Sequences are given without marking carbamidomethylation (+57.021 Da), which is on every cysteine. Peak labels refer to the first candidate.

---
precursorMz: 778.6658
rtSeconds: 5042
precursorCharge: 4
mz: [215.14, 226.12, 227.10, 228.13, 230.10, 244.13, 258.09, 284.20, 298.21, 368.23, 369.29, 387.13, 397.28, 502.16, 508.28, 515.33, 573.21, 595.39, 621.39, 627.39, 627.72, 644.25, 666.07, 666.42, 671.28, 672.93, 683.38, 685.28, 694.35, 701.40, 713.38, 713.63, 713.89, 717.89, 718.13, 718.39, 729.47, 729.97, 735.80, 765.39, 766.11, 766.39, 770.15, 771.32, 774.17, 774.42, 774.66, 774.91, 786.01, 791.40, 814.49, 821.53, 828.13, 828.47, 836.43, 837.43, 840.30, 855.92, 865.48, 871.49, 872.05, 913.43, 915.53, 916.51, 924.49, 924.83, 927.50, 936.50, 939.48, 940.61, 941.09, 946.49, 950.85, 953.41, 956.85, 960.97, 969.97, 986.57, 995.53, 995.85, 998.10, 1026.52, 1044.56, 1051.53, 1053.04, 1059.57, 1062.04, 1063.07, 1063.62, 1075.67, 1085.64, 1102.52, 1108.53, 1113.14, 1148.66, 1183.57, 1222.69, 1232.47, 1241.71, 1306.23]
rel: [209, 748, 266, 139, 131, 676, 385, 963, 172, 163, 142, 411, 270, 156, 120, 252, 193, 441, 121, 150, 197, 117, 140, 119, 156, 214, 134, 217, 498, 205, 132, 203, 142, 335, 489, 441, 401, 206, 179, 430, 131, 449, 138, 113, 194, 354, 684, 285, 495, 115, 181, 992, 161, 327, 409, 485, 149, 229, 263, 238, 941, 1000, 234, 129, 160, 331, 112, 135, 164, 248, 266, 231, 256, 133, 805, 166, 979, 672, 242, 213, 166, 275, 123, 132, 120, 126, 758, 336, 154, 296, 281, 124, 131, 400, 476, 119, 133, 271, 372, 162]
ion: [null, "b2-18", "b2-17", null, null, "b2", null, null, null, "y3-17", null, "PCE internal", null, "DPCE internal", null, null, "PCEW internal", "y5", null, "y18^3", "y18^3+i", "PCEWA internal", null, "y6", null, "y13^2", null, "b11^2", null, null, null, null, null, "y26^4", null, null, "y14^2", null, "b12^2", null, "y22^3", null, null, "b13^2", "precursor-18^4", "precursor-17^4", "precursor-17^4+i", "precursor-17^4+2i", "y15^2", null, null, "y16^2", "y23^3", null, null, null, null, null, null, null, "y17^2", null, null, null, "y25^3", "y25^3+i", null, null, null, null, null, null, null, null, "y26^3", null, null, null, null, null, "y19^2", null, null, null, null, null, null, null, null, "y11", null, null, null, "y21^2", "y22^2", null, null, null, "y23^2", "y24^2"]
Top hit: KDPCEWATEDHTALLLRPAGALAPLPLR (firm, 99%)
Modified residues: only the fixed ones | Chemical formula: C139H223N39O40S | Calculated monoisotopic mass: 3110.6335 Da | Matched intensity: 42% | Bond coverage: 16 of 27 | Protein match: Lipoprotein (MXAN_1302, Q1DCR4) | Residues: 243-270 | Protein's organism: Myxococcus xanthus | Precursor neutral mass: 3110.634 Da

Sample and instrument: Source organism: Myxococcus xanthus DK 1622. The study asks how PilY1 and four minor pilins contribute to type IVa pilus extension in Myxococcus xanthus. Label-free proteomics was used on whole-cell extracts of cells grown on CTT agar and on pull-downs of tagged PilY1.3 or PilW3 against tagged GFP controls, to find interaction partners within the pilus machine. Sample details: strain: DK1622 derivative. Protease for the digest: trypsin. Source instrument: Q Exactive.